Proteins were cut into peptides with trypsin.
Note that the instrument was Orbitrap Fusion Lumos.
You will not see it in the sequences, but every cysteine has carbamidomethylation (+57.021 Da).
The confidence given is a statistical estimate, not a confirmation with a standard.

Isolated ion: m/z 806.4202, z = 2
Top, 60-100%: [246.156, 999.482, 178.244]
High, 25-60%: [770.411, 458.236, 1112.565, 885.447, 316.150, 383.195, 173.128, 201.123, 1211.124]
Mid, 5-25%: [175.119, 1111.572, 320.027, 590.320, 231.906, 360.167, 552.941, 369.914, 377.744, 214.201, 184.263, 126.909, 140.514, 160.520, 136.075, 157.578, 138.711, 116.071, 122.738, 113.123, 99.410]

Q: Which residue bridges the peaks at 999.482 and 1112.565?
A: It works out to 113.083, which fits leucine or isoleucine (L/I) (residue mass 113.084).

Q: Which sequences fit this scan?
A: TVDALLNDGAAIPDAR (confidence 99%)

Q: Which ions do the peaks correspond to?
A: {"a2": 173.128, "y1": 175.119, "b2": 201.123, "y2": 246.156, "b3": 316.150, "y4": 458.236, "y8": 770.411, "y9": 885.447, "y10": 999.482, "y11": 1112.565}

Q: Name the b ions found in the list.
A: b2 and b3.

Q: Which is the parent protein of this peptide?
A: ATPase (CTM50_07090, A0A0S3UL95), residues 49 to 64 (other genes whose proteins hold it: 6).